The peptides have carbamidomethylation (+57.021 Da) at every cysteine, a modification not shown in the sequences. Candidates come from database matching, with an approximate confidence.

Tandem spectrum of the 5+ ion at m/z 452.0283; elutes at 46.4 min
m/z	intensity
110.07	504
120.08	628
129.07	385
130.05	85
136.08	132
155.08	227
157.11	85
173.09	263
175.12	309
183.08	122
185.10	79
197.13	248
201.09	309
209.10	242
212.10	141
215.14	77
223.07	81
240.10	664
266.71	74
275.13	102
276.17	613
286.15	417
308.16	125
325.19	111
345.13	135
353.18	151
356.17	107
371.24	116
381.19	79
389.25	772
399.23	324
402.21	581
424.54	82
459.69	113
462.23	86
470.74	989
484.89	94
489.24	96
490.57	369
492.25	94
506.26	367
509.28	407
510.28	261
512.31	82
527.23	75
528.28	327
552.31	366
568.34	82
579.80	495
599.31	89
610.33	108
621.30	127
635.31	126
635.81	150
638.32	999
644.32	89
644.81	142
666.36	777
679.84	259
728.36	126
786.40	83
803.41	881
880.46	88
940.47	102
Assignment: EQIRELEAEFAHHNYLTR
P(correct): 50%
Other contenders: EQLRELEAEFAHHNYLTR (confidence 50%)
Marked peaks for the leading candidate:
110.07	504	imm H
120.08	628	imm F
129.07	385	?
130.05	85	?
136.08	132	imm Y
155.08	227	?
157.11	85	y1-H2O
173.09	263	int(EA-CO)
175.12	309	y1
183.08	122	int(EA-H2O)
185.10	79	?
197.13	248	int(LT-H2O)
201.09	309	int(EA)
209.10	242	int(AH)
212.10	141	?
215.14	77	int(LT)
223.07	81	?
240.10	664	b2-H2O
266.71	74	?
275.13	102	int(HH)
276.17	613	y2
286.15	417	int(RE)
308.16	125	?
325.19	111	?
345.13	135	?
353.18	151	b3-H2O
356.17	107	int(FAH)
371.24	116	y3-H2O
381.19	79	?
389.25	772	y3
399.23	324	int(IRE)
402.21	581	y6^2
424.54	82	?
459.69	113	?
462.23	86	?
470.74	989	y7^2
484.89	94	?
489.24	96	?
490.57	369	?
492.25	94	?
506.26	367	y8^2
509.28	407	b4-H2O
510.28	261	?
512.31	82	?
527.23	75	?
528.28	327	int(RELE)
552.31	366	y4
568.34	82	?
579.80	495	y9^2
599.31	89	?
610.33	108	?
621.30	127	?
635.31	126	y10-H2O^2
635.81	150	y10-NH3^2
638.32	999	b5-H2O
644.32	89	y10^2
644.81	142	?
666.36	777	y5
679.84	259	y11^2
728.36	126	?
786.40	83	y6-NH3
803.41	881	y6
880.46	88	?
940.47	102	y7

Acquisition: The sample was taken from Homo sapiens. Protein digestion was performed with trypsin. Ions fragmented via HCD.